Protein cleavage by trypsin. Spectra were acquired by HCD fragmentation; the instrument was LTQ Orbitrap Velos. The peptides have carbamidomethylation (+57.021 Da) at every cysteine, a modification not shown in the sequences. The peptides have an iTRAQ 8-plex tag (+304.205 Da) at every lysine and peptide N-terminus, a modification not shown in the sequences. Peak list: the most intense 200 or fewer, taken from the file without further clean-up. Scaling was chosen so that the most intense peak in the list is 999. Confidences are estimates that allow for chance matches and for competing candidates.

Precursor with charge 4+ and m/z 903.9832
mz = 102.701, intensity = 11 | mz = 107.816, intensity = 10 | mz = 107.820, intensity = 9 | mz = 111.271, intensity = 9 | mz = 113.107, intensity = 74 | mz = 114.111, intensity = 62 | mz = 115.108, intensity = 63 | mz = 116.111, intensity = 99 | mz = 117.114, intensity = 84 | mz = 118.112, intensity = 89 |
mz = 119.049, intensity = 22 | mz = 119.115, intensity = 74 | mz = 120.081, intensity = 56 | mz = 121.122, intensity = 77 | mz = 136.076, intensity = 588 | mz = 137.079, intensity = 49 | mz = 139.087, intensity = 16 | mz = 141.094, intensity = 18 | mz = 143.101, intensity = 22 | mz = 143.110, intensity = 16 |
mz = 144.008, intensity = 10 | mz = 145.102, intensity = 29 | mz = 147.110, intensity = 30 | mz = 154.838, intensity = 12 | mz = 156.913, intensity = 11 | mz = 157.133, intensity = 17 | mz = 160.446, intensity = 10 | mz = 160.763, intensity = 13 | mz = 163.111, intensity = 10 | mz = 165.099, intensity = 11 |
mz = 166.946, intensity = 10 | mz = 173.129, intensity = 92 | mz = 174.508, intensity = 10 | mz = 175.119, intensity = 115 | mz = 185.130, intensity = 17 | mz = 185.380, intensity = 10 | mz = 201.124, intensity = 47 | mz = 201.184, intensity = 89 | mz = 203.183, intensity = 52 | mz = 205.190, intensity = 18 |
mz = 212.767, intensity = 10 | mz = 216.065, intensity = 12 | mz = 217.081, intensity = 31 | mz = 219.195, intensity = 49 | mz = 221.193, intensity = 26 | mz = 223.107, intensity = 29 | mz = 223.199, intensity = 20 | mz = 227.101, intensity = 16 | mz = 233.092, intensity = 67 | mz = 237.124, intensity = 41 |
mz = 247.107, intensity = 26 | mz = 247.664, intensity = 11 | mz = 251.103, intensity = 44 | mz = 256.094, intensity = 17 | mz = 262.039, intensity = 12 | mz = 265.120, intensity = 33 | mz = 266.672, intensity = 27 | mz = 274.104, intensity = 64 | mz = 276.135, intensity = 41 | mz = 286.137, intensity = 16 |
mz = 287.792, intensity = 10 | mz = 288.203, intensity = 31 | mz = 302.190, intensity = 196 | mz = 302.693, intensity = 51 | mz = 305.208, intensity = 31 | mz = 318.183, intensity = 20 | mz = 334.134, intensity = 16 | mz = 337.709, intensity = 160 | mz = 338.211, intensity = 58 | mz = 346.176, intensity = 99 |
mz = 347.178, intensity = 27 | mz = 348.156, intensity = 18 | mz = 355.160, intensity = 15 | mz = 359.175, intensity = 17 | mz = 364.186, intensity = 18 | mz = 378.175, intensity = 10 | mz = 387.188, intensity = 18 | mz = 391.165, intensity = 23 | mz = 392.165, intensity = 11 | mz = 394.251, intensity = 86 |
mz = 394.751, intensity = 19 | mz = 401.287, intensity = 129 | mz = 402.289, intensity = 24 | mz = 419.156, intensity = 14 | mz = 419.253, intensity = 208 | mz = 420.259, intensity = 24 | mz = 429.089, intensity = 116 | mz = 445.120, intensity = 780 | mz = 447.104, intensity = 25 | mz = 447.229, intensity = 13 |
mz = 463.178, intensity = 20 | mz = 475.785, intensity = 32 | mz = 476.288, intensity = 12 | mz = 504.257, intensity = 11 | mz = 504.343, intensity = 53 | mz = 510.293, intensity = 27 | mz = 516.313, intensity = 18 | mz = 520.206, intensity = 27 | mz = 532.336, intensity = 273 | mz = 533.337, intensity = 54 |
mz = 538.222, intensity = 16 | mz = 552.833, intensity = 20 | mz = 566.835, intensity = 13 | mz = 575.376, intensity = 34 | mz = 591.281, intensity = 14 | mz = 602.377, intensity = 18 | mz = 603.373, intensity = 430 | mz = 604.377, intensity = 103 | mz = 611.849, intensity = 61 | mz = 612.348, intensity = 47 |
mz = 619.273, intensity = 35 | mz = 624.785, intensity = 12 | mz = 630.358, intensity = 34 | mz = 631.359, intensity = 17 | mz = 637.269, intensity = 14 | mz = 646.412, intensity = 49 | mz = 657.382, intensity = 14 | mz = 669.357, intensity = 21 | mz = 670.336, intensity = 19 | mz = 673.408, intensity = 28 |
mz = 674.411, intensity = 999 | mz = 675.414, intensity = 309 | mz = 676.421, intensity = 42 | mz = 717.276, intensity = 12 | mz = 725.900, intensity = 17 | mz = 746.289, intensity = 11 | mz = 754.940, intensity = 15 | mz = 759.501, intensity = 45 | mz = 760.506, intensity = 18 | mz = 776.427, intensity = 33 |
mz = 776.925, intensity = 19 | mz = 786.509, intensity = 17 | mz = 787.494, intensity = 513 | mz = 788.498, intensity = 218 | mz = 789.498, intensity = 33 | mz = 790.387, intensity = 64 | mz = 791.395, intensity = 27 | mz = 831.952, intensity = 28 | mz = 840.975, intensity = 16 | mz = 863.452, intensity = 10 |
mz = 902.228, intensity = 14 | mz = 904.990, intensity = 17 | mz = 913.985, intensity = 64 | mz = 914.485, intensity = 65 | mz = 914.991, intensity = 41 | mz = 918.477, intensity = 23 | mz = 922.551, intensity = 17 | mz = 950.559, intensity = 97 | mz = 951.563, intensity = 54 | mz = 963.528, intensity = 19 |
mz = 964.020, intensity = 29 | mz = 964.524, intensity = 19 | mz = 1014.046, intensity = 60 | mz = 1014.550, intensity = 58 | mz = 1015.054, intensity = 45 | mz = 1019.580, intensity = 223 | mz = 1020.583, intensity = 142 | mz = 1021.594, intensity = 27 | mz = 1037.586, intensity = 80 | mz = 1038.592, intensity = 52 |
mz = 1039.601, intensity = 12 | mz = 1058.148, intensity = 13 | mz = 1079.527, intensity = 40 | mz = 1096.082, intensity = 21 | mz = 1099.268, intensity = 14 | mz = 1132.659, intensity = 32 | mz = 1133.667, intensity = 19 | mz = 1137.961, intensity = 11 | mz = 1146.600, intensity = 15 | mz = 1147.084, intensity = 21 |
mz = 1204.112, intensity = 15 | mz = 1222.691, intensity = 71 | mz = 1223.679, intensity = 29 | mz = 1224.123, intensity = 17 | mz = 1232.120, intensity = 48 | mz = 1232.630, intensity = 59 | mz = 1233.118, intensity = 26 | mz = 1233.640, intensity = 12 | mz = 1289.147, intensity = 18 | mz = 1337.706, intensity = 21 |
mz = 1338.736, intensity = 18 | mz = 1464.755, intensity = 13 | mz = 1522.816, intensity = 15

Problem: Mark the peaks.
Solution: y1 = 175.119 | y2 = 288.203 | y3 = 401.287 | y4 = 516.313 | y5 = 630.358 | y6 = 790.387 | y7 = 1222.691 | y7^2+ = 611.849 | y8 = 1337.706 | y8^2+ = 669.357 | y9^2+ = 725.900 | y10^2+ = 776.427 | y12^2+ = 913.985 | y13^2+ = 963.528 | y14^2+ = 1014.046 | y18^2+ = 1232.120 | b1 = 419.253 | b2 = 532.336 | b3 = 603.373 | b4 = 674.411 | b5 = 787.494 | b6 = 950.559 | b7 = 1037.586 | y6-17^2+ = 387.188 | y11-17^2+ = 831.952 | b4-17 = 657.382 | b7-18 = 1019.580 | b8-18 = 1132.659 | a2 = 504.343 | a3 = 575.376 | a4 = 646.412 | a5 = 759.501 | a6 = 922.551 | int LA-28 = 157.133 | int SI-28 = 173.129 | int LA = 185.130 | int SI = 201.124 | int DT = 217.081 | int YS-28 = 223.107 | int YS-18 = 233.092 | int TY-28 = 237.124 | int TY-18 = 247.107 | int YS = 251.103 | int GDT-18 = 256.094 | int TY = 265.120 | int GDT = 274.104 | int FQ = 276.135 | int IGD = 286.137 | int LYS-18 = 346.176 | int LYS = 364.186 | imm Y = 136.076 | intact tag = 305.208 | tag reporter = 113.107 | tag reporter = 114.111 | tag reporter = 115.108 | tag reporter = 116.111 | tag reporter = 117.114 | tag reporter = 118.112 | tag reporter = 119.115 | tag reporter = 121.122 | imm Y isotope = 137.079 | int LYS-18 isotope = 347.178 | y3 isotope = 402.289 | b1 isotope = 420.259 | b2 isotope = 533.337 | b3 isotope = 604.377 | y7^2+ isotope = 612.348 | y5 isotope = 631.359 | b4 isotope = 675.414 | b4 2nd isotope = 676.421 | a5 isotope = 760.506 | y10^2+ isotope = 776.925 | b5 isotope = 788.498 | b5 2nd isotope = 789.498 | y6 isotope = 791.395 | y12^2+ isotope = 914.485 | y12^2+ 2nd isotope = 914.991 | b6 isotope = 951.563 | y13^2+ isotope = 964.020 | y13^2+ 2nd isotope = 964.524 | y14^2+ isotope = 1014.550 | y14^2+ 2nd isotope = 1015.054 | b7-18 isotope = 1020.583 | b7-18 2nd isotope = 1021.594 | b7 isotope = 1038.592 | b7 2nd isotope = 1039.601 | b8-18 isotope = 1133.667 | y7 isotope = 1223.679 | y18^2+ isotope = 1232.630 | y18^2+ 2nd isotope = 1233.118

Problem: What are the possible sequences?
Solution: NLAALYSIGDTYTVFQTLDKCNDIIR (prob. 99%)

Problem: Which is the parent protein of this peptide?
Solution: HEAT repeat containing 5B (Heatr5b, A0ABK0LGW6, Rattus norvegicus), residues 83 to 108; the same sequence is also encoded elsewhere (other genes: 1).

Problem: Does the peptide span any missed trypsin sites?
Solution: 1 in total, after K20.